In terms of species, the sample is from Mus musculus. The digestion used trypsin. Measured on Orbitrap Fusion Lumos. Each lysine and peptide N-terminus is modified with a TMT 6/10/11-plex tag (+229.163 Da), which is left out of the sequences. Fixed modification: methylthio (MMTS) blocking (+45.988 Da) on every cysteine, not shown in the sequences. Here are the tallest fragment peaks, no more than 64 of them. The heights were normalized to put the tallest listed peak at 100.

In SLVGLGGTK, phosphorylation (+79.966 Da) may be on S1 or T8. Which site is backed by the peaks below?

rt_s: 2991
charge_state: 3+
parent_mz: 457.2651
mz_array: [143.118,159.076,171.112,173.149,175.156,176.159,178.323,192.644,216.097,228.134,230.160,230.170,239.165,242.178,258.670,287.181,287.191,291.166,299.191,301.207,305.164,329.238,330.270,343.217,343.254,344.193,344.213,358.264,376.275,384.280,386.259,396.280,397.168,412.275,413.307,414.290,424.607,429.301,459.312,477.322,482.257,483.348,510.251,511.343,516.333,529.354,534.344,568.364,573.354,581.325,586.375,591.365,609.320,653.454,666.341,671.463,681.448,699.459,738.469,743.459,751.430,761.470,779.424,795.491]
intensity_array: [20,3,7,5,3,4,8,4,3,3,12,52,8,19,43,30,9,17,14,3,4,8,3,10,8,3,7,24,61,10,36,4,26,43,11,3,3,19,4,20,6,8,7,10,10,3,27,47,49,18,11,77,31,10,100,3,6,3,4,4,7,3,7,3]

Placement on S1 fits y4 at 591.365, b3 at 609.320 and b4 at 666.341; placement on T8 does not. The site is S1, that is, S(ph)LVGLGGTK.

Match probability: 99%
Interpreted peaks:
- 143.118: internal GL-CO
- 159.076: internal GT
- 171.112: internal GL
- 216.097: internal GGT
- 228.134: internal GLG
- 230.160: y2-H2O++
- 230.170: intact tag
- 239.165: y2++
- 258.670: y3-H2O++
- 287.181: y4-H2O++
- 344.213: y5-NH3++
- 358.264: y1-H2O
- 376.275: y1
- 397.168: b1
- 412.275: b2-H3PO4
- 424.607: precursor-H3PO4+++
- 459.312: y2-H2O
- 477.322: y2
- 482.257: a2
- 510.251: b2
- 511.343: b3-H3PO4
- 516.333: y3-H2O
- 534.344: y3
- 568.364: b4-H3PO4
- 573.354: y4-H2O
- 581.325: a3
- 591.365: y4
- 609.320: b3
- 666.341: b4
- 681.448: b5-H3PO4
- 738.469: b6-H3PO4
- 743.459: y6-H2O
- 751.430: a5
- 761.470: y6
- 779.424: b5
- 795.491: b7-H3PO4